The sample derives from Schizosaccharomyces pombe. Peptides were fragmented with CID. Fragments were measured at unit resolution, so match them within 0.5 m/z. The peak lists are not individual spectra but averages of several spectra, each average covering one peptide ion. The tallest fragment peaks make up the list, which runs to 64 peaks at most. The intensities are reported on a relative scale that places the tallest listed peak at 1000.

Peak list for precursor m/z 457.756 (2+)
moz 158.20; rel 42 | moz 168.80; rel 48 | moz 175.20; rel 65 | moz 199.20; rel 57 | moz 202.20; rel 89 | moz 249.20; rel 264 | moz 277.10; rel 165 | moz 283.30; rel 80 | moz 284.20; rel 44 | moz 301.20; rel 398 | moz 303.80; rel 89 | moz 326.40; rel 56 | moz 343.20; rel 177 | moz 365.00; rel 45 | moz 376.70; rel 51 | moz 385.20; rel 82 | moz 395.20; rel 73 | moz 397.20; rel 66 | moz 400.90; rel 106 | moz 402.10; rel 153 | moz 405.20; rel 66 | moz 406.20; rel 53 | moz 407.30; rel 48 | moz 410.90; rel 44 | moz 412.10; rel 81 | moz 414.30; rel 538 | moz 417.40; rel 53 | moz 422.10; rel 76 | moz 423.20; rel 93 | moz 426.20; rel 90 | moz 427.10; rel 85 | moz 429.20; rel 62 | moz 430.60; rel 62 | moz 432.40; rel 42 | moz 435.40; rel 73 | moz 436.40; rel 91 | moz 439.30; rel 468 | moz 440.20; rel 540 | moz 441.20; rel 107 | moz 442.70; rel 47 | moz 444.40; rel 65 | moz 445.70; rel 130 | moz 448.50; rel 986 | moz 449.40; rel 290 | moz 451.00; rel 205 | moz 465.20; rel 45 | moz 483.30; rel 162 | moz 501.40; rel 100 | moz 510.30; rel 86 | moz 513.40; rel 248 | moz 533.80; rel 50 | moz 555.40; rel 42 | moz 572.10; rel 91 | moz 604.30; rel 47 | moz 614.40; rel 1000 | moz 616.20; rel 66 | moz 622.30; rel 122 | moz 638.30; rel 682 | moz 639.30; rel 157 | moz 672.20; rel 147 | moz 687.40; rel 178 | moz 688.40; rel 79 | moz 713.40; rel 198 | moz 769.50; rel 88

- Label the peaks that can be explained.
  175.20 -> y1; 343.20 -> y3; 414.30 -> y4; 513.40 -> y5; 614.40 -> y6; 713.40 -> y7; 400.90 -> y8++; 202.20 -> b2; 301.20 -> b3; 402.10 -> b4; 501.40 -> b5; 158.20 -> y1-NH3; 397.20 -> y4-NH3; 283.30 -> b3-H2O; 385.20 -> b4-NH3; 483.30 -> b5-H2O; 555.40 -> b6-NH3; 448.50 -> parent-H2O++

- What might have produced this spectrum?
  NSVTVAPAR, probability 0.99

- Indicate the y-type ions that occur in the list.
  y1, y3, y4, y5, y6, y7 and y8.

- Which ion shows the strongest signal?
  Identity of m/z 614.40: y6 - the last 6 residues (TVAPAR), charge 1+.

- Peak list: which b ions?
  b2, b3, b4 and b5.